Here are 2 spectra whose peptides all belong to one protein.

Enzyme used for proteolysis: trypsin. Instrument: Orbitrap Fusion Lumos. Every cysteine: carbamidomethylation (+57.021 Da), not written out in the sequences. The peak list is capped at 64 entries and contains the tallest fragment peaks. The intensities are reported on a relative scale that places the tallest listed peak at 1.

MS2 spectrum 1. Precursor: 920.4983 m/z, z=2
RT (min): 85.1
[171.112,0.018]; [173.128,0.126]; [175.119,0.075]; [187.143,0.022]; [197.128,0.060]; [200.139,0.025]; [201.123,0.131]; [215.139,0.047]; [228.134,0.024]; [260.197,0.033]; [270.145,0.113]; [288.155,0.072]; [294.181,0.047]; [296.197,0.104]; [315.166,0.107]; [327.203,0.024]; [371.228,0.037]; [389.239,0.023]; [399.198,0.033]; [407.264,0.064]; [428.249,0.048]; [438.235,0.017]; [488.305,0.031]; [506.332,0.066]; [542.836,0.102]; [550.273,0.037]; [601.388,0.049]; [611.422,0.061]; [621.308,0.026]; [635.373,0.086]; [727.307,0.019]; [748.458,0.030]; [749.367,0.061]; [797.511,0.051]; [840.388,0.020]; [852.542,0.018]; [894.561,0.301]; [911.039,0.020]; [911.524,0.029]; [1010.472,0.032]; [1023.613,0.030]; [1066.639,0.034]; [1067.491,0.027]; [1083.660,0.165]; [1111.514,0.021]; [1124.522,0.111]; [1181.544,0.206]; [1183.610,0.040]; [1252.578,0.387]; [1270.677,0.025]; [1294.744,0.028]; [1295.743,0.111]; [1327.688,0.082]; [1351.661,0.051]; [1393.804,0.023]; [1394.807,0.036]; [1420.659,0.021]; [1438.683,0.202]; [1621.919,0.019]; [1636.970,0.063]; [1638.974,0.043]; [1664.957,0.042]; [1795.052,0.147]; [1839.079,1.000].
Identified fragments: 187.143 [a2]; 197.128 [b2-18]; 215.139 [b2]; 260.197 [y2]; 296.197 [b3-18]; 371.228 [y3-18]; 389.239 [y3]; 488.305 [y4]; 601.388 [y5]; 797.511 [y7]; 894.561 [y8]; 1023.613 [y9]; 1270.677 [y11]; 1327.688 [y12]
Rank 1: LTVAQGSCEPPVLVELK (99%)

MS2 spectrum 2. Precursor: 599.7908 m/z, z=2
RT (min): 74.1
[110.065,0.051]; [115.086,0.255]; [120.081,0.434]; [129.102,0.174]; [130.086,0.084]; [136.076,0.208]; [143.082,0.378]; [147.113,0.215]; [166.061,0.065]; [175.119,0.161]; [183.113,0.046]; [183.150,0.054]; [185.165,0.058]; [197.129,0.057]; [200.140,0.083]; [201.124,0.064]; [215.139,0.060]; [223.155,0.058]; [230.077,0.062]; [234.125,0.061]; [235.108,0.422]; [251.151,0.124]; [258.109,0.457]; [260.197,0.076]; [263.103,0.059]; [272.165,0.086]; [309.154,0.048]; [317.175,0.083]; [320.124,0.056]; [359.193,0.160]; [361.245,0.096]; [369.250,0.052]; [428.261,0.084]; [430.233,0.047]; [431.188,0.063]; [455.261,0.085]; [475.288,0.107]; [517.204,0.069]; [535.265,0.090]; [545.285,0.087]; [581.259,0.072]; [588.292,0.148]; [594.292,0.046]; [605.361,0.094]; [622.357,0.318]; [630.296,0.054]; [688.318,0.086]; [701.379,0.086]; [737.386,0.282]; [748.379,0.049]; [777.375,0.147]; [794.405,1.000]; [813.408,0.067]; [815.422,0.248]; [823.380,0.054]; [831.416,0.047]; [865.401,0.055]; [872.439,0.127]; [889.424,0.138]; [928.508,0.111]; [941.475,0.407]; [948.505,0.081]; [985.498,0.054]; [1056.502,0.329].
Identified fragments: 115.086 [a2]; 120.081 [immonium F]; 129.102 [y1-18]; 130.086 [y1-17]; 143.082 [b2]; 147.113 [y1]; 197.129 [TI-18 internal]; 215.139 [TI internal]; 235.108 [DF-28 internal]; 258.109 [b3]; 260.197 [y2]; 263.103 [DF internal]; 320.124 [DFG internal]; 361.245 [y3]; 475.288 [y4]; 622.357 [y5]; 737.386 [y6]; 777.375 [y7-17]; 794.405 [y7]; 941.475 [y8]; 1056.502 [y9]
Rank 1: AADFGN[Deamidated]FNTIK (98%)

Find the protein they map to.
Cytosol aminopeptidase (g.14109, A0A1B6FE83, Cuerna arida).

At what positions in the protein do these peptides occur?
LTVAQGSCEPPVLVELK (260-276), AADFGNFNTIK (454-464).

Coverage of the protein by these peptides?
5% of the sequence (28 out of 533 residues).